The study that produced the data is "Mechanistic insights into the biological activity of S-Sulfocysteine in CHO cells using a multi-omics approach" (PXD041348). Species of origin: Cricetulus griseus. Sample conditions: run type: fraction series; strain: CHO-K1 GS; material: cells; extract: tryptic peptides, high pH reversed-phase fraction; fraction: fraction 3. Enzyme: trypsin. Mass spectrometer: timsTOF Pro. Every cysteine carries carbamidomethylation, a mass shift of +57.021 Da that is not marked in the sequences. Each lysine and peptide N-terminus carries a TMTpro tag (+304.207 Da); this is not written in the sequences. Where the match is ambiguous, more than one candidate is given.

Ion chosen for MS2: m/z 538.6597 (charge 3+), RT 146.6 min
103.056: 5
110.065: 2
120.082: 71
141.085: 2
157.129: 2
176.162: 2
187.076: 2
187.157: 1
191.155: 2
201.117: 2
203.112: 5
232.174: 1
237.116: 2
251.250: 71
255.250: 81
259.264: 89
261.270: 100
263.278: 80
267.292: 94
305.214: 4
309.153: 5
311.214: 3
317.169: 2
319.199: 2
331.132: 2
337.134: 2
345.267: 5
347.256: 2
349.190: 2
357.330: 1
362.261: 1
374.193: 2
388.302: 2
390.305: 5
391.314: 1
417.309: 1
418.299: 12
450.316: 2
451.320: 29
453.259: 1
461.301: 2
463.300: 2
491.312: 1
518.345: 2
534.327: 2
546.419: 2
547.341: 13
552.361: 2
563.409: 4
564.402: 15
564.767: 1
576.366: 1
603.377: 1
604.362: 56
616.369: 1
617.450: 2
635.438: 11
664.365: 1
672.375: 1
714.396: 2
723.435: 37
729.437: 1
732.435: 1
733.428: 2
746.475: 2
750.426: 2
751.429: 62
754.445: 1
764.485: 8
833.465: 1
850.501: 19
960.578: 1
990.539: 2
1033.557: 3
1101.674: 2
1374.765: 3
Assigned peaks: 451.320 = y1 | 564.402 = y2 | 635.438 = y3 | 764.485 = y4 | 534.327 = y7²⁺ | 418.299 = b1 | 547.341 = b2 | 604.362 = b3 | 751.429 = b4 | 850.501 = b5 | 746.475 = y4-H2O | 733.428 = b4-H2O | 390.305 = a1 | 576.366 = a3 | 723.435 = a4 | 120.082 = immonium F | 305.214 = whole tag
Candidate sequences: {"IEGFVEALK": "99%"}
Modified residues: only the fixed ones
Chemical formula: C63[13C]14H126N12[15N]4O20
Calculated mass: 1612.9685 Da
Mass error: -7.0 ppm
Protein: Translation initiation factor eIF2B subunit beta (Eif2b2, A0A8C2MKR7)
Organism: Cricetulus griseus